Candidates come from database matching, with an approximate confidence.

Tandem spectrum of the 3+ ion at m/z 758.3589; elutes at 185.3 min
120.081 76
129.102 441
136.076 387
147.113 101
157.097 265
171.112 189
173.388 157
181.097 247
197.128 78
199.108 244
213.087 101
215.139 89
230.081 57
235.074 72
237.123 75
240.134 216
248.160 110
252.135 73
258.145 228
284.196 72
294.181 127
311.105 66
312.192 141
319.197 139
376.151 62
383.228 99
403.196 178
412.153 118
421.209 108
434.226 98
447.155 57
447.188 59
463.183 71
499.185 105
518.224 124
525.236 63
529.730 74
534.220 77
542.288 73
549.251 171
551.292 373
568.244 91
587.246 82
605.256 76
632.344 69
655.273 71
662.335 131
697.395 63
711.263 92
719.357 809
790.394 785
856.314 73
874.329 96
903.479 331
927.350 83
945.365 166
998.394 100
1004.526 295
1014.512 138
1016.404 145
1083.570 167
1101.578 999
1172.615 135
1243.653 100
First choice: [+43.0058]-ITYM[+15.9949]SPDYAAPTLAGLDDATK, strong
PTMs: carbamylation on the N-terminus and oxidation on M4; Molecular formula: C99H153N23O36S; Backbone bonds with an ion: 18 of 20; Precursor neutral mass: 2272.055 Da
Ions assigned:
147.113: y1
248.160: y2
319.197: y3
434.226: y4
549.251: y5
662.335: y6
719.357: y7
790.394: y8
903.479: y9
1004.526: y10
1101.578: y11
551.292: y11²⁺
1172.615: y12
1243.653: y13
157.097: b1
258.145: b2
421.209: b3
568.244: b4
655.273: b5
1083.570: y11-H2O
542.288: y11-H2O²⁺
240.134: b2-H2O
403.196: b3-H2O
129.102: a1
171.112: int GL
181.097: int PT-H2O
197.128: int TL-H2O
199.108: int PT
213.087: int PD
215.139: int TL
235.074: int M[+15.9949]S
294.181: int PTL-H2O
311.105: int YM[+15.9949]
312.192: int PTL
376.151: int PDY
383.228: int APTL
412.153: int TYM[+15.9949]
447.155: int M[+15.9949]SPD
447.188: int PDYA
463.183: int SPDY
499.185: int TYM[+15.9949]S
518.224: int PDYAA
136.076: Y immonium

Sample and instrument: The sample: organism: human gut microbiota; material: fecal microbes (stool). Digested with trypsin. MS/MS on Orbitrap Fusion, fragmentation by HCD.